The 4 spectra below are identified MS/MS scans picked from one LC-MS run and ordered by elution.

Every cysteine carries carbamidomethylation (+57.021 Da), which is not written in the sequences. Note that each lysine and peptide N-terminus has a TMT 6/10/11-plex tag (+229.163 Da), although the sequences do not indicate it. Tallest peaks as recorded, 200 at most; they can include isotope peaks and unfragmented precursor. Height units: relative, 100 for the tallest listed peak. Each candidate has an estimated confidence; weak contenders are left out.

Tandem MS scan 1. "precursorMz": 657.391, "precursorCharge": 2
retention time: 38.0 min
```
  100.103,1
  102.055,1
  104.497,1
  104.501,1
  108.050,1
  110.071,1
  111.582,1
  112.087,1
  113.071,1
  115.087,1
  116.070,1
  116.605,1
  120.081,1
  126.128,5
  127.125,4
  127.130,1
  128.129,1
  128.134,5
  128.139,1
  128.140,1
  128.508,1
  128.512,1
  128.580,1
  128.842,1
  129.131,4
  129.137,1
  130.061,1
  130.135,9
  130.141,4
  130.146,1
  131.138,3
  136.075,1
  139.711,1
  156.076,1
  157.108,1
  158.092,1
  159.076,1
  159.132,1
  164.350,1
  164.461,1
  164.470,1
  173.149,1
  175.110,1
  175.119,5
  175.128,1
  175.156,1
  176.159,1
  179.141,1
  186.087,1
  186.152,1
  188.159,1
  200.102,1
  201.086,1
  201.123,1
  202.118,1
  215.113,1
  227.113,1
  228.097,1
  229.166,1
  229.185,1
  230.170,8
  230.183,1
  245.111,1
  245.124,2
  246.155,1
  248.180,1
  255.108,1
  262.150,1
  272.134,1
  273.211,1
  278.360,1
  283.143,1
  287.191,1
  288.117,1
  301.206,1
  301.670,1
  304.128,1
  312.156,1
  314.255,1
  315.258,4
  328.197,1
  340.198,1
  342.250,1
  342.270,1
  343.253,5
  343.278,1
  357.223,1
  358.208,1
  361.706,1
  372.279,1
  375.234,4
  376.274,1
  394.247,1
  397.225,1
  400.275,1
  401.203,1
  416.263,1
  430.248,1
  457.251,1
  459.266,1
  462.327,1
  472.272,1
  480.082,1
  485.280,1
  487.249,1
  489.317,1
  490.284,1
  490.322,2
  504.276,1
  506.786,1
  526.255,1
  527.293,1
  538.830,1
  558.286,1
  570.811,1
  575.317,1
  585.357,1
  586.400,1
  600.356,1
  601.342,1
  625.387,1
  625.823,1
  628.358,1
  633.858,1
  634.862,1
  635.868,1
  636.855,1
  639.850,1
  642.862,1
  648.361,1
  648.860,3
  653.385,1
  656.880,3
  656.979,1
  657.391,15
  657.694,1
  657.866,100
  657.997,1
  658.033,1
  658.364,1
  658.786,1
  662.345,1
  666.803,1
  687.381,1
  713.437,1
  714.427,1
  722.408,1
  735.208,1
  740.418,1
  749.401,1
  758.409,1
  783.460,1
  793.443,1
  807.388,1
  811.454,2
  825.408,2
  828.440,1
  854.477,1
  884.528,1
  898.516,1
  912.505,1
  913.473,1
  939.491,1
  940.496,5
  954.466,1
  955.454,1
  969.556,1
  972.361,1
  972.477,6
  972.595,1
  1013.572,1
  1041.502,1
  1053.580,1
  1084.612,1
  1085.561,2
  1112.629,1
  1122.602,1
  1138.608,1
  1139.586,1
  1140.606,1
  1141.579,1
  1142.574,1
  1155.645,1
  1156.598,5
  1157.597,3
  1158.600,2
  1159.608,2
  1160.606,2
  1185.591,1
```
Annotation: 175.119 = y(1)+ +R; 416.263 = y(4)+ +ALG; 601.342 = y(6)+ +GQ; 714.427 = y(7)+ +L; 884.528 = y(9)+ +GL; 1013.572 = y(10)+ +E; 301.206 = b(1)+ +A; 430.248 = b(2)+ +E; 600.356 = b(4)+ +GL; 713.437 = b(5)+ +L; 898.516 = b(7)+ +GQ; 969.556 = b(8)+ +A; 157.108 = y(1)-H2O+; 158.092 = y(1)-NH3+; 215.113 = y(2)-NH3+; 328.197 = y(3)-NH3+; 527.293 = y(5)-NH3+; 273.211 = a(1)+; 657.391 = prec++; 102.055 = imm E; 112.087 = imm R-NH3; 230.170 = cleaved tag; 126.128 = reporter; 127.125 = reporter; 127.130 = reporter; 128.129 = reporter; 128.134 = reporter; 128.139 = reporter; 128.140 = reporter; 129.131 = reporter; 129.137 = reporter; 130.135 = reporter; 130.141 = reporter; 130.146 = reporter; 131.138 = reporter
Best hit: AEGLLGQALGR [90%]
Calculated mass: 1312.7666 Da
Protein: LemA family protein (DQK91_17730, A0A6P1ZCA9)
Neutral mass: 1312.767 Da
Probably co-isolated: IFYSAELSR, charge 2, m/z 657.87; its peaks: 262.150 = y(2)+; 375.234 = y(3)+; 490.322 = b(2)+; 504.276 = y(4)+; 575.317 = y(5)+; 653.385 = b(3)+; 662.345 = y(6)+; 740.418 = b(4)+; 811.454 = b(5)+; 825.408 = y(7)+; 940.496 = b(6)+; 972.477 = y(8)+; 1053.580 = b(7)+; 1140.606 = b(8)+

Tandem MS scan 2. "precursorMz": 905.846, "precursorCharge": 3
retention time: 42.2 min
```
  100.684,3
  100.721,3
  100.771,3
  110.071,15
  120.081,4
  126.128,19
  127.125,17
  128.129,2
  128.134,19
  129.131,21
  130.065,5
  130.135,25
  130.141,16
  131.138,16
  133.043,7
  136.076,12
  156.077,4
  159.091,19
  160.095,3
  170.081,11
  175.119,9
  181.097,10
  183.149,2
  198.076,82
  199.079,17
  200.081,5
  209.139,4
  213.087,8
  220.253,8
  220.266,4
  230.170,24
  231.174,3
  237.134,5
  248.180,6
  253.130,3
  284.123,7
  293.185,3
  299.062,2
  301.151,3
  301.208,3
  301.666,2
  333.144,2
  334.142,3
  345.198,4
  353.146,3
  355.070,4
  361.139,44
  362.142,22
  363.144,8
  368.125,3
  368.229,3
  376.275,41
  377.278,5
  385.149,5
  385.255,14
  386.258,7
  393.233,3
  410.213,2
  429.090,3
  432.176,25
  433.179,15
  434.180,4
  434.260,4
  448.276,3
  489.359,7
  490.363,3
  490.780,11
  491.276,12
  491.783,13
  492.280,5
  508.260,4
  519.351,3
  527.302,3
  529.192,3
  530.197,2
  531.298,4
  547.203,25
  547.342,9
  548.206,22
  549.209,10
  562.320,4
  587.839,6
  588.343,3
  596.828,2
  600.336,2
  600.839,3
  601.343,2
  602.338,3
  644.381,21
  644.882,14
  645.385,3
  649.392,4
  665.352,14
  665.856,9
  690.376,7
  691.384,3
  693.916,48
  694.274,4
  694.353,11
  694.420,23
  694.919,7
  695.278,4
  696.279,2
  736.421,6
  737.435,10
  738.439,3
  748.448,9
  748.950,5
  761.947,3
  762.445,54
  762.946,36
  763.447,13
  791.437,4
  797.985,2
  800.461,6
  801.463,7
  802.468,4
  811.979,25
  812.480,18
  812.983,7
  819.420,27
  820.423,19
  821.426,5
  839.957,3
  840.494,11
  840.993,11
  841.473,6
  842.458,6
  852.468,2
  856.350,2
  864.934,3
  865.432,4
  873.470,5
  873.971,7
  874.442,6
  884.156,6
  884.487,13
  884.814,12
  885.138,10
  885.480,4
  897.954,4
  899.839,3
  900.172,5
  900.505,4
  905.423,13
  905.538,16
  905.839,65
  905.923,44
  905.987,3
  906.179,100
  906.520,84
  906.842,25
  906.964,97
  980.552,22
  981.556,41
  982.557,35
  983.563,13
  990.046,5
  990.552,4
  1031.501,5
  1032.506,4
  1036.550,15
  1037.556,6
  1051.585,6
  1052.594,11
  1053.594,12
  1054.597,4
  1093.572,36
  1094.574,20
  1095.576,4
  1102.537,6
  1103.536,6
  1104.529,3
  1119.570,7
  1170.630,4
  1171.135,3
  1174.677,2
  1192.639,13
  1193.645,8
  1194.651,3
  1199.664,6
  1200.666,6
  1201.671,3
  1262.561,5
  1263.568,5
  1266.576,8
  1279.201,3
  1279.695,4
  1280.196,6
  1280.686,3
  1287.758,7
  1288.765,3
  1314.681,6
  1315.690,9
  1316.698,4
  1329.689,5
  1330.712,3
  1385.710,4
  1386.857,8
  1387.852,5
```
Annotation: 376.275 = y(1)+ +K; 737.435 = y(4)+ +FVD; 852.468 = y(5)+ +D; 1036.550 = y(7)+ +PS; 1093.572 = y(8)+ +G; 1192.639 = y(9)+ +V; 596.828 = y(9)++; 1329.689 = y(10)+ +H; 665.352 = y(10)++; 345.198 = b(1)+ +D; 531.298 = b(5)++; 1174.677 = b(6)+ +I; 587.839 = b(6)++; 1287.758 = b(7)+ +L; 644.381 = b(7)++; 693.916 = b(8)++ +V; 762.445 = b(9)++ +H; 811.979 = b(10)++ +V; 840.494 = b(11)++ +G; 990.046 = b(14)++ +PSD; 1170.630 = b(17)++ +FVD; 899.839 = prec-H2O+++; 900.172 = prec-NH3+++; 905.839 = prec+++; 110.071 = imm H; 120.081 = imm F; 230.170 = cleaved tag; 126.128 = reporter; 127.125 = reporter; 128.129 = reporter; 128.134 = reporter; 129.131 = reporter; 130.135 = reporter; 130.141 = reporter; 131.138 = reporter; 231.174 = cleaved tag isotope; 377.278 = y(1)+ isotope; 588.343 = b(6)++ isotope; 644.882 = b(7)++ isotope; 645.385 = b(7)++ 2nd isotope; 665.856 = y(10)++ isotope; 694.420 = b(8)++ isotope; 694.919 = b(8)++ 2nd isotope; 738.439 = y(4)+ isotope; 762.946 = b(9)++ isotope; 763.447 = b(9)++ 2nd isotope; 812.480 = b(10)++ isotope; 812.983 = b(10)++ 2nd isotope; 840.993 = b(11)++ isotope; 900.505 = prec-NH3+++ isotope; 906.179 = prec+++ isotope; 906.520 = prec+++ 2nd isotope; 990.552 = b(14)++ isotope; 1037.556 = y(7)+ isotope; 1094.574 = y(8)+ isotope; 1095.576 = y(8)+ 2nd isotope; 1171.135 = b(17)++ isotope; 1193.645 = y(9)+ isotope; 1194.651 = y(9)+ 2nd isotope; 1288.765 = b(7)+ isotope
Best hit: DTKEEILVHVGPSDFVDK [99%]
Calculated mass: 2714.5099 Da
Protein: Uncharacterized protein (DQK91_06460, A0A6P1ZJQ5)
Neutral mass: 2714.516 Da

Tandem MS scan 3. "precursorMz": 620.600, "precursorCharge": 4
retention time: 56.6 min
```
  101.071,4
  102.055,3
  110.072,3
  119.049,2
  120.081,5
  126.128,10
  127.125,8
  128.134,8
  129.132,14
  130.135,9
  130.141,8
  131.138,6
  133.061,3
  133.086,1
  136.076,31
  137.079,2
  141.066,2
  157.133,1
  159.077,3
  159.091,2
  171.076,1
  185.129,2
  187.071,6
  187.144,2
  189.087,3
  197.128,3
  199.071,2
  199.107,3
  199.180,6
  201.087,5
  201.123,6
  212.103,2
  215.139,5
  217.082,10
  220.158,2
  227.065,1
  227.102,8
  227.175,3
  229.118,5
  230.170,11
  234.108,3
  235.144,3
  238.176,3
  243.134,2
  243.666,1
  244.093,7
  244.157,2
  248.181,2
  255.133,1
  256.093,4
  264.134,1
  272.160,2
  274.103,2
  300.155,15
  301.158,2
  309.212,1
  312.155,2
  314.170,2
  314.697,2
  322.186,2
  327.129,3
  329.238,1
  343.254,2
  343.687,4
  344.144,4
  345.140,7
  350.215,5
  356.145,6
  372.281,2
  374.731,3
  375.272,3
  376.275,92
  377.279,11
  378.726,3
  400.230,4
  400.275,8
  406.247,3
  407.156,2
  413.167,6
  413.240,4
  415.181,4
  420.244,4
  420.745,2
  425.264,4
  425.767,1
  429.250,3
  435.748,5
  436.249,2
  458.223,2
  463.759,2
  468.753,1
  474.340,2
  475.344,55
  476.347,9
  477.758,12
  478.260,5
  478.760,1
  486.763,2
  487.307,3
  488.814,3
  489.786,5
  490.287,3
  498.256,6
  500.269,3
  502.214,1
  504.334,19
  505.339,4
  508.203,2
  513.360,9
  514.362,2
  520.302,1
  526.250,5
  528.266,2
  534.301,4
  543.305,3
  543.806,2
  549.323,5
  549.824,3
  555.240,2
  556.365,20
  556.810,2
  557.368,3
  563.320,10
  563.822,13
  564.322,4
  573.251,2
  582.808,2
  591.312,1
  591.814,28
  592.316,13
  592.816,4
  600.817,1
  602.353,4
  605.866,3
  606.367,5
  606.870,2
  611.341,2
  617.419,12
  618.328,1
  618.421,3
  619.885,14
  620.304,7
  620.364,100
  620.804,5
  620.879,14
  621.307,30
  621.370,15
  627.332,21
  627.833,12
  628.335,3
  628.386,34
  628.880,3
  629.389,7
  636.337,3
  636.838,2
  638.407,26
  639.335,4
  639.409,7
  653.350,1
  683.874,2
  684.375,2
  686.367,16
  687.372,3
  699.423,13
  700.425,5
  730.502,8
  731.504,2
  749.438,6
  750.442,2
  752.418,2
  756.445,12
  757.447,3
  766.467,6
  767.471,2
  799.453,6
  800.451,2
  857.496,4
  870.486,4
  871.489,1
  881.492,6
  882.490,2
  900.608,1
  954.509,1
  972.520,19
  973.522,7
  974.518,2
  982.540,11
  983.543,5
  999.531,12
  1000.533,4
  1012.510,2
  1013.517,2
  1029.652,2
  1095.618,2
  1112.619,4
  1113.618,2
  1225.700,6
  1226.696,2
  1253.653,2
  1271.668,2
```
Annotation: 376.275 = y(1)+ +K; 475.344 = y(2)+ +V; 238.176 = y(2)++; 638.407 = y(3)+ +Y; 766.467 = y(4)+ +Q; 881.492 = y(5)+ +D; 982.540 = y(6)+ +T; 1095.618 = y(7)+ +I; 400.275 = b(2)+ +GI; 513.360 = b(3)+ +I; 628.386 = b(4)+ +D; 699.423 = b(5)+ +A; 756.445 = b(6)+ +G; 857.496 = b(7)+ +T; 972.520 = b(8)+ +D; 1271.668 = b(11)+ +IDA; 749.438 = y(4)-NH3+; 954.509 = b(8)-H2O+; 1253.653 = b(11)-H2O+; 372.281 = a(2)+; 141.066 = int. GT-H2O; 157.133 = int. AL-CO; 159.077 = int. GT; 185.129 = int. AL; 187.071 = int. DA; 187.144 = int. IT-CO; 189.087 = int. TD-CO; 197.128 = int. IT-H2O; 199.071 = int. TD-H2O; 199.180 = int. II-CO; 201.123 = int. ID-CO; 215.139 = int. IT; 217.082 = int. TD; 227.175 = int. II; 229.118 = int. ID; 244.093 = int. DQ; 256.093 = int. GTD-H2O; 274.103 = int. GTD; 300.155 = int. IDA; 327.129 = int. TDQ-H2O; 344.144 = int. DID; 345.140 = int. TDQ; 407.156 = int. DQY; 413.240 = int. IIDA; 415.181 = int. DIDA; 458.223 = int. ITDQ; 508.203 = int. TDQY; 101.071 = imm Q; 136.076 = imm Y; 230.170 = cleaved tag; 126.128 = reporter; 127.125 = reporter; 128.134 = reporter; 129.132 = reporter; 130.135 = reporter; 130.141 = reporter; 131.138 = reporter; 137.079 = imm Y isotope; 301.158 = int. IDA isotope; 377.279 = y(1)+ isotope; 476.347 = y(2)+ isotope; 514.362 = b(3)+ isotope; 629.389 = b(4)+ isotope; 639.409 = y(3)+ isotope; 700.425 = b(5)+ isotope; 750.442 = y(4)-NH3+ isotope; 757.447 = b(6)+ isotope; 767.471 = y(4)+ isotope; 882.490 = y(5)+ isotope; 973.522 = b(8)+ isotope; 974.518 = b(8)+ 2nd isotope; 983.543 = y(6)+ isotope
Best hit: GIIDAGTDIDALITDQYVK [99%]
Calculated mass: 2478.3623 Da
Neutral mass: 2478.371 Da

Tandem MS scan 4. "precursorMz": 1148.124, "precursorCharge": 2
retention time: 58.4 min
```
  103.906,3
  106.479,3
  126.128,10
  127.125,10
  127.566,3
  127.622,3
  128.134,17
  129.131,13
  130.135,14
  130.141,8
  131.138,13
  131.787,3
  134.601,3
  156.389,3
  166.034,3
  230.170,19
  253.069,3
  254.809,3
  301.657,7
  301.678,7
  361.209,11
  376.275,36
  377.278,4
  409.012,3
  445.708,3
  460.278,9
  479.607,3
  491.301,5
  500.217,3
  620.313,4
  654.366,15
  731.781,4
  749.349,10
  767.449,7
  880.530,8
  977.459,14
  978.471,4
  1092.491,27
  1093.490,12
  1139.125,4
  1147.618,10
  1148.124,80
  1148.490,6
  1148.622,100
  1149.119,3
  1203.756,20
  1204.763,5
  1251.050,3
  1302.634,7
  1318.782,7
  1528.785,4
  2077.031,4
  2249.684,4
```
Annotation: 376.275 = y(1)+ +K; 491.301 = y(2)+ +D; 654.366 = y(3)+ +Y; 767.449 = y(4)+ +I; 880.530 = y(5)+ +L; 1203.756 = y(8)+ +PLI; 1318.782 = y(9)+ +D; 361.209 = b(1)+ +M; 460.278 = b(2)+ +V; 620.313 = b(3)+ +C; 749.349 = b(4)+ +E; 977.459 = b(6)+ +LD; 1092.491 = b(7)+ +D; 1302.634 = b(9)+ +PL; 1528.785 = b(11)+ +IL; 1139.125 = prec-H2O++; 1148.124 = prec++; 230.170 = cleaved tag; 126.128 = reporter; 127.125 = reporter; 128.134 = reporter; 129.131 = reporter; 130.135 = reporter; 130.141 = reporter; 131.138 = reporter; 377.278 = y(1)+ isotope; 978.471 = b(6)+ isotope; 1093.490 = b(7)+ isotope; 1148.622 = prec++ isotope; 1149.119 = prec++ 2nd isotope; 1204.763 = y(8)+ isotope
Best hit: MVCELDDPLILIYDK [99%]
Calculated mass: 2294.2308 Da
Protein: Chaperonin GroEL (groL, A0A6P1ZMB9)
Neutral mass: 2294.233 Da

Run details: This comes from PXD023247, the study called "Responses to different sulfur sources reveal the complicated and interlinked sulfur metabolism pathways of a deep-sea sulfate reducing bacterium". The biological material was derived from Oceanidesulfovibrio marinus. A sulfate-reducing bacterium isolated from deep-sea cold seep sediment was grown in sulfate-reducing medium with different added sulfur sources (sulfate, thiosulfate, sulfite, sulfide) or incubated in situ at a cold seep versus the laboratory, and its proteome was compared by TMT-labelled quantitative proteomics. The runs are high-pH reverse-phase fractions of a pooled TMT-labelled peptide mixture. The sample: run type: fraction series; strain: CS1; material: cells. enzyme=trypsin. The spectra come from Q Exactive Plus, and fragmentation was by HCD.